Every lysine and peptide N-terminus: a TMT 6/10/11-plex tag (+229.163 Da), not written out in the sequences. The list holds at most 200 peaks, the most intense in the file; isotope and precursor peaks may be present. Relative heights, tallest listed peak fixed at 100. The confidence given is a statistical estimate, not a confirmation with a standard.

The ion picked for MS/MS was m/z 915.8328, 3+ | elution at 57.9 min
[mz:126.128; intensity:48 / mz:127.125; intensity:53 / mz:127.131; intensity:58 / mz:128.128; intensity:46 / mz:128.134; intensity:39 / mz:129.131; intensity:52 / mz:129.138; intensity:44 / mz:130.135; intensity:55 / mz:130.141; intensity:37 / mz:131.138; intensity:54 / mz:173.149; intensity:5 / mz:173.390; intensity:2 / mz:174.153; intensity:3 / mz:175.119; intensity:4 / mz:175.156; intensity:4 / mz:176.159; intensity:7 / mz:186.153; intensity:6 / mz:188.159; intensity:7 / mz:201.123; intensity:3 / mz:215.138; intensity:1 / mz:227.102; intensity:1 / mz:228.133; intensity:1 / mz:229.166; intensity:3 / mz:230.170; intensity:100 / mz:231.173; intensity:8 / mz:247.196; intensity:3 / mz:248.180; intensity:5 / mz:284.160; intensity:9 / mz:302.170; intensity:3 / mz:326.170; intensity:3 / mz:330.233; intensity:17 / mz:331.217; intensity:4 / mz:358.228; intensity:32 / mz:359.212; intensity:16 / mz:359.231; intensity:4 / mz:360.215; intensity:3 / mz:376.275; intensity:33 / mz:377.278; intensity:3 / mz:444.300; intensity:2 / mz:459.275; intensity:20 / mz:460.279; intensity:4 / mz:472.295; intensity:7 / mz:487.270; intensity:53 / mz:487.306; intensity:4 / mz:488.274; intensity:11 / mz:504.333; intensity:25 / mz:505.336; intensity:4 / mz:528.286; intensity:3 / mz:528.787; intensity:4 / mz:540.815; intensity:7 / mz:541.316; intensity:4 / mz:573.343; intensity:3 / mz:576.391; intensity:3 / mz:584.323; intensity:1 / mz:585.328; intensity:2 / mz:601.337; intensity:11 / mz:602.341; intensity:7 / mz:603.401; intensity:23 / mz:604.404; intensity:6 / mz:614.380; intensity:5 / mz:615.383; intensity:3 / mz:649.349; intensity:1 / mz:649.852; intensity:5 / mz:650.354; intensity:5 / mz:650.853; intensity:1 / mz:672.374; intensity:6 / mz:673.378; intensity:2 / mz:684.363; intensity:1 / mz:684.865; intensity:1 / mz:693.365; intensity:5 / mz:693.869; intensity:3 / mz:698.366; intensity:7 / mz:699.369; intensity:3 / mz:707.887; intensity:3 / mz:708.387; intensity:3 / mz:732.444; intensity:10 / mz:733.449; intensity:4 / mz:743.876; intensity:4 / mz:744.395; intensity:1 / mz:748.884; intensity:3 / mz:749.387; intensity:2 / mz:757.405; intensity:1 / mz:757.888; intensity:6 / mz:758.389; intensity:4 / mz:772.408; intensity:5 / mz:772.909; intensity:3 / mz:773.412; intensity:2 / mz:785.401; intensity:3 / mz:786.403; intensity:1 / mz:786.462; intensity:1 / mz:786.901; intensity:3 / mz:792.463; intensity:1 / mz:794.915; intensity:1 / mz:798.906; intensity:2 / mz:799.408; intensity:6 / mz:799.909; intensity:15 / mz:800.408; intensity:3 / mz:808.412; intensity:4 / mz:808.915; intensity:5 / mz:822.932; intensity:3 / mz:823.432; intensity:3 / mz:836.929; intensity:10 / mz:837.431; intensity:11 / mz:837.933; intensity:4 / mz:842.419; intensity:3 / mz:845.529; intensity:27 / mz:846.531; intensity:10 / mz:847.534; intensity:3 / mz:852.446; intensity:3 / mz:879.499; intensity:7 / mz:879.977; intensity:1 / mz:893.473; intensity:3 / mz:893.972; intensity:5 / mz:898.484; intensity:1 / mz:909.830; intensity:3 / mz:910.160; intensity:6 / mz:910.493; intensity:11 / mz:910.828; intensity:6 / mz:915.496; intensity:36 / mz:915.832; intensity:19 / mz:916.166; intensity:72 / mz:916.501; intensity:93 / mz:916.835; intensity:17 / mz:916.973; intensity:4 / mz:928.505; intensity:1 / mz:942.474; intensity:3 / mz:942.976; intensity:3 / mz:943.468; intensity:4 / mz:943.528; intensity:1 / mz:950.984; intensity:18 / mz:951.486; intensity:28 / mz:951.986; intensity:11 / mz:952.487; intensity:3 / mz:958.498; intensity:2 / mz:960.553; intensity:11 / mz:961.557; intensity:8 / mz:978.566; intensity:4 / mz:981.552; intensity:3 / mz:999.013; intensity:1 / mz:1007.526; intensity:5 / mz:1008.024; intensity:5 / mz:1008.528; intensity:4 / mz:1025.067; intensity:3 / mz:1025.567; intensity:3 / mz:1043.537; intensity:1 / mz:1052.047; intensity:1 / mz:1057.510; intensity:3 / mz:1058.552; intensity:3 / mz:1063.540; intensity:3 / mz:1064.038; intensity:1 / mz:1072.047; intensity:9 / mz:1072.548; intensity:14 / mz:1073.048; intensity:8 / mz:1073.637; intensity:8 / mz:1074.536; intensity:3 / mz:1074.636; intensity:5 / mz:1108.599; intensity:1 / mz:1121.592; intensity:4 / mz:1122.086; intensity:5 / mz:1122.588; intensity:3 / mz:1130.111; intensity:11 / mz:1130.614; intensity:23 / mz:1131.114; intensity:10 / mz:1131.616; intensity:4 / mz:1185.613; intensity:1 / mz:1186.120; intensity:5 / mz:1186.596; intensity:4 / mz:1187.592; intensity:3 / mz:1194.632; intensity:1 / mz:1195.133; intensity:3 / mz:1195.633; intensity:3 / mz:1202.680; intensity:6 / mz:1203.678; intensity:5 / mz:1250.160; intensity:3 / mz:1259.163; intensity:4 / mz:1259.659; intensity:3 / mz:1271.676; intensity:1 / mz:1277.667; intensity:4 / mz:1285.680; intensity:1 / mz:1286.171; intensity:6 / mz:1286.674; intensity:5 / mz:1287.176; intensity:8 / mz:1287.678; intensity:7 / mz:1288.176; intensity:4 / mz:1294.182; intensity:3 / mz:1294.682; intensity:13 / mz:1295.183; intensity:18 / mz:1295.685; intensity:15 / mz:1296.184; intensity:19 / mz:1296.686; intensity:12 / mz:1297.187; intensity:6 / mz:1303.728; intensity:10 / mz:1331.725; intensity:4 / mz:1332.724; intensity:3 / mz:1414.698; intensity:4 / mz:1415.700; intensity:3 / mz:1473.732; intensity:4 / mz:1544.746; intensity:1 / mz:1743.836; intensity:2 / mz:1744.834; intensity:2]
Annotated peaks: [(376.275, "y1"), (504.333, "y2"), (603.401, "y3"), (732.444, "y4"), (845.529, "y5"), (960.553, "y6"), (1073.637, "y7"), (1202.680, "y8"), (1331.725, "y9"), (1130.111, "y16 2+"), (1194.632, "y17 2+"), (358.228, "b1"), (487.270, "b2"), (584.323, "b3"), (698.366, "b4"), (785.401, "b5"), (842.419, "b6"), (943.468, "b7"), (1057.510, "b8"), (707.887, "b9 2+"), (772.408, "b10 2+"), (836.929, "b11 2+"), (893.473, "b12 2+"), (950.984, "b13 2+"), (1007.526, "b14 2+"), (1072.047, "b15 2+"), (1185.613, "b17 2+"), (487.306, "y2-NH3"), (943.528, "y6-NH3"), (1186.120, "y17-NH3 2+"), (942.474, "b13-NH3 2+"), (999.013, "b14-NH3 2+"), (1063.540, "b15-NH3 2+"), (330.233, "a1"), (459.275, "a2"), (757.405, "a5"), (909.830, "precursor-H2O 3+"), (915.832, "precursor 3+"), (227.102, "internal EP"), (228.133, "internal VQ"), (230.170, "tag ion"), (126.128, "reporter"), (127.125, "reporter"), (127.131, "reporter"), (128.128, "reporter"), (128.134, "reporter"), (129.131, "reporter"), (129.138, "reporter"), (130.135, "reporter"), (130.141, "reporter"), (131.138, "reporter"), (231.173, "tag ion isotope"), (359.231, "b1 isotope"), (377.278, "y1 isotope"), (460.279, "a2 isotope"), (488.274, "b2 isotope"), (505.336, "y2 isotope"), (604.404, "y3 isotope"), (699.369, "b4 isotope"), (708.387, "b9 2+ isotope"), (733.449, "y4 isotope"), (772.909, "b10 2+ isotope"), (773.412, "b10 2+ 2nd isotope"), (786.403, "b5 isotope"), (837.431, "b11 2+ isotope"), (837.933, "b11 2+ 2nd isotope"), (846.531, "y5 isotope"), (847.534, "y5 2nd isotope"), (893.972, "b12 2+ isotope"), (910.160, "precursor-H2O 3+ isotope"), (910.493, "precursor-H2O 3+ 2nd isotope"), (910.828, "precursor-H2O 3+ 3rd isotope"), (942.976, "b13-NH3 2+ isotope"), (951.486, "b13 2+ isotope"), (951.986, "b13 2+ 2nd isotope"), (952.487, "b13 2+ 3rd isotope"), (961.557, "y6 isotope"), (1008.024, "b14 2+ isotope"), (1008.528, "b14 2+ 2nd isotope"), (1064.038, "b15-NH3 2+ isotope"), (1072.548, "b15 2+ isotope"), (1073.048, "b15 2+ 2nd isotope"), (1074.636, "y7 isotope"), (1130.614, "y16 2+ isotope"), (1131.114, "y16 2+ 2nd isotope"), (1131.616, "y16 2+ 3rd isotope"), (1195.133, "y17 2+ isotope"), (1195.633, "y17 2+ 2nd isotope"), (1203.678, "y8 isotope"), (1332.724, "y9 isotope")]
Possible sequences:
1. QEPNSGTNKEEIDLEVQK: near certain, 99%
Formula: C109[13C]12H200N27[15N]3O41 | Precursor error: -1.3 ppm | Explained intensity: 64% | Bond coverage: 17 of 17 | From protein: Mediator of RNA polymerase II transcription subunit 28 (MED28, Q9VBQ9) | Position in protein: 29-46 | Precursor neutral mass: 2744.477 Da

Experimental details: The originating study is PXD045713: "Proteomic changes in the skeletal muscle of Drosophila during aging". Species of origin: Drosophila melanogaster. The sample: run type: fraction series; strain: w1118; material: thorax (skeletal muscle), male; mixed conditions: age 1 week and 8 weeks; fraction: 2. The protease here was trypsin. For these measurements the instrument was Orbitrap Fusion and fragmentation was done by HCD.